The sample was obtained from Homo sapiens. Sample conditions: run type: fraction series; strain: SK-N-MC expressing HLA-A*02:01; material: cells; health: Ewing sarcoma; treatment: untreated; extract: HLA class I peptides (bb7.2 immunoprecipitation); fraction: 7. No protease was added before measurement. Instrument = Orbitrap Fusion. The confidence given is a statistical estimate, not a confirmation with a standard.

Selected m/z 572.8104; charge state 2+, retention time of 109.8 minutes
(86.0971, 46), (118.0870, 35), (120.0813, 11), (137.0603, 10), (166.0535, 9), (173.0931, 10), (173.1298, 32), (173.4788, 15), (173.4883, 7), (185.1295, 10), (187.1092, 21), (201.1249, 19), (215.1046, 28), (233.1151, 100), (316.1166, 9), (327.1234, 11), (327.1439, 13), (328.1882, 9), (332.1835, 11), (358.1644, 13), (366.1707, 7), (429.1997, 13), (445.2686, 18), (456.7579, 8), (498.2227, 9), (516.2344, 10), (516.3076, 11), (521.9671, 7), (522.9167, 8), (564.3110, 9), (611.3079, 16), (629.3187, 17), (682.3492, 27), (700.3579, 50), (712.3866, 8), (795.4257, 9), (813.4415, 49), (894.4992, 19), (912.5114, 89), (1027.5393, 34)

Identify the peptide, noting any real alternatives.
SLADELALVDV (confidence 0.99)

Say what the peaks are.
118.0870: y1, 233.1151: y2, 332.1835: y3, 445.2686: y4, 516.3076: y5, 201.1249: b2, 516.2344: b5, 629.3187: b6, 700.3579: b7, 813.4415: b8, 912.5114: b9, 1027.5393: b10, 215.1046: y2-H2O, 498.2227: b5-H2O, 611.3079: b6-H2O, 682.3492: b7-H2O, 795.4257: b8-H2O, 894.4992: b9-H2O, 173.1298: a2, 185.1295: LA internal, 316.1166: ADE internal, 328.1882: LVD internal, 358.1644: DEL internal, 429.1997: LADE internal, 86.0971: imm L/I

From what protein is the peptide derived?
L-lactate dehydrogenase B chain (LDHB, P07195), residues 44 to 54.

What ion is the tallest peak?
m/z 233.1151, ion y2, the last 2 residues (DV), charge 1+.